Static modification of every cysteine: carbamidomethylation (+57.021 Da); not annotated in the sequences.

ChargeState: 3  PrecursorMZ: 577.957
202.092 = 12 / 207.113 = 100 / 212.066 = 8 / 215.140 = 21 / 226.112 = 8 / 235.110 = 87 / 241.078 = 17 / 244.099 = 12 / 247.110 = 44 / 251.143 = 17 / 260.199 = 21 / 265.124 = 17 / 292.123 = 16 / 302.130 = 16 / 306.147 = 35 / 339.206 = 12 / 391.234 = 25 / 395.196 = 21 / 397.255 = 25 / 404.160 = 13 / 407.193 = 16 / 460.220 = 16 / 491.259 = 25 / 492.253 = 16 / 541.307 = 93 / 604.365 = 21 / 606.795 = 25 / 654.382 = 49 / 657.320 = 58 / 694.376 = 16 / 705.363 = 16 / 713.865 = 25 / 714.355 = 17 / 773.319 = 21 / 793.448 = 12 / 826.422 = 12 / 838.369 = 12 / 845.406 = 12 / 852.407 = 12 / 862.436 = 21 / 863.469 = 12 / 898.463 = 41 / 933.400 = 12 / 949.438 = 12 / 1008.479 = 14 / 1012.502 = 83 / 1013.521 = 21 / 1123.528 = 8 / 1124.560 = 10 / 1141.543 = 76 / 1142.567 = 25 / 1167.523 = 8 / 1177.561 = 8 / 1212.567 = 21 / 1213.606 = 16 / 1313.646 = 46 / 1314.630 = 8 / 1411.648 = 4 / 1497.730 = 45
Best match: YAAITAENDEIGSHIK 99%
Cleavages seen: 12 of 15
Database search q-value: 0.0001
Residues the ladder does not order: Y1-A2, G12-S13, I15-K16
What each peak is: 260.199 is y2 | 397.255 is y3 | 541.307 is y5 | 654.382 is y6 | 898.463 is y8 | 1012.502 is y9 | 1141.543 is y10 | 1212.567 is y11 | 606.795 is y11(2+) | 1313.646 is y12 | 657.320 is y12(2+) | 713.865 is y13(2+) | 1497.730 is y14 | 235.110 is b2 | 306.147 is b3 | 949.438 is b9 | 1123.528 is y10-H2O | 705.363 is y13-NH3(2+) | 207.113 is a2 | 215.140 is internal-IT

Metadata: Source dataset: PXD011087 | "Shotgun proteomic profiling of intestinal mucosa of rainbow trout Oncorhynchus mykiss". Organism of origin: Oncorhynchus mykiss. Experimental condition: material: posterior intestinal mucosa; treatment: Yersinia ruckeri biotype 1 (CSF007-82) bath exposure; time: 3 days post exposure; extract: FASP tryptic digest. The digest was prepared with trypsin. Instrument = TripleTOF 5600.